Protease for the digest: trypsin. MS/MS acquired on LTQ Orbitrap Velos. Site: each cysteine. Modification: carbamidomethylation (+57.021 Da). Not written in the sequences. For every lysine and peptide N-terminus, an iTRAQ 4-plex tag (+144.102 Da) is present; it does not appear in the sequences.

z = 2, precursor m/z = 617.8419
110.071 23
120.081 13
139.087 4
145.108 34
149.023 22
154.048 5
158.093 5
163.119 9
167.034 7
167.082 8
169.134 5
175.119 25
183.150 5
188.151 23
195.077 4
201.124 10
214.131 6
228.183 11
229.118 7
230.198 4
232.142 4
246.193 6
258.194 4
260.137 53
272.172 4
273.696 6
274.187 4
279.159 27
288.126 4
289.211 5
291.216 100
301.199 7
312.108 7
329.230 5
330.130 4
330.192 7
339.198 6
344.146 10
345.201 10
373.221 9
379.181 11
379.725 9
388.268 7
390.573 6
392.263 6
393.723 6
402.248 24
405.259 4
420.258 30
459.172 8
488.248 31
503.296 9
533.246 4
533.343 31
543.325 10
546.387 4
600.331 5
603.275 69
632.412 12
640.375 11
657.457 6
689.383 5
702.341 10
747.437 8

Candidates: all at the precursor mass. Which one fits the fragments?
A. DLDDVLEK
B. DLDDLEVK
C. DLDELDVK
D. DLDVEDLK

Candidate A. Tally of matched b and y ions: 10 for A, 7 for B, 5 for C and 5 for D.

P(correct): 99%
Annotated peaks:
ion	m/z
y1	291.216
b4	603.275
b1	260.137
whole tag	145.108
b3	488.248
y3	533.343
y2	420.258
y2-H2O	402.248
y4	632.412
LDD internal	344.146
b5	702.341
LD-CO internal	201.124
b2	373.221
y5	747.437
LD internal	229.118
y1-NH3	274.187
DDV internal	330.130
a1	232.142